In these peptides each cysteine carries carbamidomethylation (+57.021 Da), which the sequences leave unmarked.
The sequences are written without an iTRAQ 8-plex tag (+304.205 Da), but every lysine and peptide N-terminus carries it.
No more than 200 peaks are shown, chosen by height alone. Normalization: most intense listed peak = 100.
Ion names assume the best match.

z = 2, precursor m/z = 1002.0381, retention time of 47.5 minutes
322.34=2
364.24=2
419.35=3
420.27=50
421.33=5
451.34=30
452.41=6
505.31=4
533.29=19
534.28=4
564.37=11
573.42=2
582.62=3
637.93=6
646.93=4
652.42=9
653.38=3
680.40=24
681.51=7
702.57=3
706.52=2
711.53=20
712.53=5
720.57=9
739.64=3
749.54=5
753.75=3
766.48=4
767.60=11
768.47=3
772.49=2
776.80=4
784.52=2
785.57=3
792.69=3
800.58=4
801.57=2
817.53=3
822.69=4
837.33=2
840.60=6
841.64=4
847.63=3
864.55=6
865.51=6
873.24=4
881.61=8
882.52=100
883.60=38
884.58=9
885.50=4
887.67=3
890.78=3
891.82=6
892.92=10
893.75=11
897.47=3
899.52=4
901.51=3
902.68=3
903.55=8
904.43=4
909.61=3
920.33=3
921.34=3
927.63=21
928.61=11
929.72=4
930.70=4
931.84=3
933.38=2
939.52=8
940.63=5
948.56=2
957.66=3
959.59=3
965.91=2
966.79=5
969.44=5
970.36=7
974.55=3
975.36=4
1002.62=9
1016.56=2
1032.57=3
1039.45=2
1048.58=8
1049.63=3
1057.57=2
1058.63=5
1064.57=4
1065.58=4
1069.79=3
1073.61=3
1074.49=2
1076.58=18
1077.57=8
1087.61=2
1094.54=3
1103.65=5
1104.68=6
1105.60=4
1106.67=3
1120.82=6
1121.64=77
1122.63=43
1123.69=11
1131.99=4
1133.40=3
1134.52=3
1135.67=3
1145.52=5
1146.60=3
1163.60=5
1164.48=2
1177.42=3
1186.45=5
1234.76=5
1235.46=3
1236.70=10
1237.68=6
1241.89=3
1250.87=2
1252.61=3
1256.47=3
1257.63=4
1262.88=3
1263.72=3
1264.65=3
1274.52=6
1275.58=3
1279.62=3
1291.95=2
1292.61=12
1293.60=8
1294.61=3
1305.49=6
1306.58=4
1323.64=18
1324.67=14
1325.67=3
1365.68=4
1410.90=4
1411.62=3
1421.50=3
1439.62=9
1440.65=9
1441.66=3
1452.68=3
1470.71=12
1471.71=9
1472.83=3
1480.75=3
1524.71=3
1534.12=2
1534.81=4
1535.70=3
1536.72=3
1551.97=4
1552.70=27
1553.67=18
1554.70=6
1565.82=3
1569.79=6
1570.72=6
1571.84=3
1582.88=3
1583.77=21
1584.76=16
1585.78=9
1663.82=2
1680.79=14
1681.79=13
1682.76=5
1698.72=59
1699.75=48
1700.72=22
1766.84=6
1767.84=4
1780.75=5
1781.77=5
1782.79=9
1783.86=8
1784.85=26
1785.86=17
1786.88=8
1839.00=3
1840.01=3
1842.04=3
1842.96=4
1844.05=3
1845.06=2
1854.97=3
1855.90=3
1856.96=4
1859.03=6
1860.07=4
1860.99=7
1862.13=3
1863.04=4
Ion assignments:
| m/z | ion |
|---|---|
| 420.27 | b1 |
| 421.33 | b1 iso1 |
| 451.34 | y1 |
| 452.41 | y1 iso1 |
| 505.31 | a2 |
| 533.29 | b2 |
| 534.28 | b2 iso1 |
| 564.37 | y2 |
| 652.42 | a3 |
| 680.40 | b3 |
| 681.51 | b3 iso1 |
| 711.53 | y3 |
| 712.53 | y3 iso1 |
| 720.57 | b10^2 |
| 840.60 | y4 |
| 864.55 | b5-H2O |
| 882.52 | b5 |
| 883.60 | b5 iso1 |
| 927.63 | y5 |
| 928.61 | y5 iso1 |
| 939.52 | b6 |
| 940.63 | b6 iso1 |
| 1048.58 | a7 |
| 1058.63 | b7-H2O |
| 1064.57 | y6 |
| 1076.58 | b7 |
| 1077.57 | b7 iso1 |
| 1103.65 | y7-H2O |
| 1121.64 | y7 |
| 1122.63 | y7 iso1 |
| 1145.52 | b8-H2O |
| 1146.60 | b8-H2O iso1 |
| 1163.60 | b8 |
| 1164.48 | b8 iso1 |
| 1236.70 | y8 |
| 1237.68 | y8 iso1 |
| 1292.61 | b9 |
| 1293.60 | b9 iso1 |
| 1323.64 | y9 |
| 1324.67 | y9 iso1 |
| 1439.62 | b10 |
| 1440.65 | b10 iso1 |
| 1470.71 | y10 |
| 1471.71 | y10 iso1 |
| 1534.81 | b11-H2O |
| 1535.70 | b11-H2O iso1 |
| 1552.70 | b11 |
| 1553.67 | b11 iso1 |
| 1565.82 | y11-H2O |
| 1583.77 | y11 |
| 1584.76 | y11 iso1 |
Possible identities:
1. DLFSDGHSEFLK | very high, 99%
Modified residues: only the fixed ones
Molecular formula: C77[13C]14H139N21[15N]2O27
Monoisotopic mass: 2002.0621 Da
Intensity explained: 51%
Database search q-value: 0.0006
Protein match: Protein disulfide-isomerase A3 (Pdia3, P11598)
Order not shown by the fragments: none

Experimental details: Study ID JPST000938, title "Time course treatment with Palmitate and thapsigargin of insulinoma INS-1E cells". Taxon: Rattus rattus. The digest was prepared with trypsin. Setup: LTQ Orbitrap Velos, CID. Expect fragment mass errors of up to 0.5 m/z.